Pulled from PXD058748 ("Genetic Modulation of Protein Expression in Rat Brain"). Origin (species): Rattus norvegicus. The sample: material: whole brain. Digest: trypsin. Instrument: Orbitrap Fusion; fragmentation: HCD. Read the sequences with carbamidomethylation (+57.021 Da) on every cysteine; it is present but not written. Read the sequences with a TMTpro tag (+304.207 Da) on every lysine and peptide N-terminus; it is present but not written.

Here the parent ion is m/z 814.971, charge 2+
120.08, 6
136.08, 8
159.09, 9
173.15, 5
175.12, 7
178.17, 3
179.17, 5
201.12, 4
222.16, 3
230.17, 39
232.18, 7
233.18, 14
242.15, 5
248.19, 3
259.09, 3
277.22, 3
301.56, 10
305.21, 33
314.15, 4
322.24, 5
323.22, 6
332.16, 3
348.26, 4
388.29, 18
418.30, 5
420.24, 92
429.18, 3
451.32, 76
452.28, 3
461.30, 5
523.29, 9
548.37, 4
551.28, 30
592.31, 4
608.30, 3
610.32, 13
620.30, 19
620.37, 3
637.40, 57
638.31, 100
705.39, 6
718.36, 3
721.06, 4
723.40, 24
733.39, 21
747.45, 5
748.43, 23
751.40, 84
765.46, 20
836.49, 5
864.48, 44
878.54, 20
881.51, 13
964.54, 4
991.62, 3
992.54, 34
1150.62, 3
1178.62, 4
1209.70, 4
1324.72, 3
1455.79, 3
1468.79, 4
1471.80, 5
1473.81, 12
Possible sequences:
1. DMSIIQWK (0.99)
Modifications: only the fixed ones | Molecular formula: C62[13C]14H123N13[15N]4O19S | Share of listed intensity explained: 77% | Cleavages seen: 7 of 7 | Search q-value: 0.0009 | Source protein: Echinoderm microtubule-associated protein-like 4 (Eml4, A0A0G2K2Z0) | Protein positions: 867-874 | Precursor neutral mass: 1627.927 Da
What each peak is:
| m/z | ion |
|---|---|
| 159.09 | imm. W |
| 201.12 | int. SI |
| 242.15 | int. IQ |
| 305.21 | whole tag |
| 314.15 | int. MSI-H2O |
| 332.16 | int. MSI |
| 420.24 | b1 |
| 451.32 | y1 |
| 523.29 | a2 |
| 551.28 | b2 |
| 610.32 | a3 |
| 620.30 | b3-H2O |
| 620.37 | y2-NH3 |
| 637.40 | y2 |
| 638.31 | b3 |
| 723.40 | a4 |
| 733.39 | b4-H2O |
| 747.45 | y3-H2O |
| 748.43 | y3-NH3 |
| 751.40 | b4 |
| 765.46 | y3 |
| 836.49 | a5 |
| 864.48 | b5 |
| 878.54 | y4 |
| 964.54 | a6 |
| 991.62 | y5 |
| 992.54 | b6 |
| 1150.62 | a7 |
| 1178.62 | b7 |
| 1209.70 | y7 |